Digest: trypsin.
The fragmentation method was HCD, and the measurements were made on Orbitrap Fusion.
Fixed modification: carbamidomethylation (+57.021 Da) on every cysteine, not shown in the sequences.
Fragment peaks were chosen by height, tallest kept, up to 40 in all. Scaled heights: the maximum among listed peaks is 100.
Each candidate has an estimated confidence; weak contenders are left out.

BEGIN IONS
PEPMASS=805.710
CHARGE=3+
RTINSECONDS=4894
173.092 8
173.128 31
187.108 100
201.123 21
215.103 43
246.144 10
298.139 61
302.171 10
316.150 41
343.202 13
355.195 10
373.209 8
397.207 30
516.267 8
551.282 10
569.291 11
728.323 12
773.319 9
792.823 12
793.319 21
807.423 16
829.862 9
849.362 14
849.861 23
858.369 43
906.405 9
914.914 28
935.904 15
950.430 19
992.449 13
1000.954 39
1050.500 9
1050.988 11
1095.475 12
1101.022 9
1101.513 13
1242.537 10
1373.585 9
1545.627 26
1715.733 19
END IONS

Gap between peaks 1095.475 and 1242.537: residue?
Here the gap is 147.062, a match for phenylalanine (F) with its residue mass of 147.068.

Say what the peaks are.
246.144: y2; 728.323: y6; 1095.475: y9; 1242.537: y10; 1373.585: y11; 1545.627: y13; 773.319: y13++; 829.862: y14++; 1715.733: y15; 858.369: y15++; 914.914: y16++; 950.430: y17++; 1000.954: y18++; 1050.500: y19++; 1101.022: y20++; 215.103: b2; 316.150: b3; 516.267: b5; 849.362: y15-H2O++; 849.861: y15-NH3++; 906.405: y16-NH3++; 992.449: y18-NH3++; 298.139: b3-H2O; 397.207: b4-H2O; 569.291: b6-H2O; 187.108: a2; 173.092: int. TA; 173.128: int. VT-CO; 201.123: int. VT; 302.171: int. TVT; 373.209: int. TVTA

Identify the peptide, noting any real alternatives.
DVTVTAIGIGDMFHETHESENL
Confidence: almost certain

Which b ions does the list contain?
b2, b3 and b5.

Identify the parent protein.
Collagen alpha-2(VI) chain (Col6a2, A6JKC0), residues 759 to 780.

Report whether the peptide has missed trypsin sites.
No missed sites.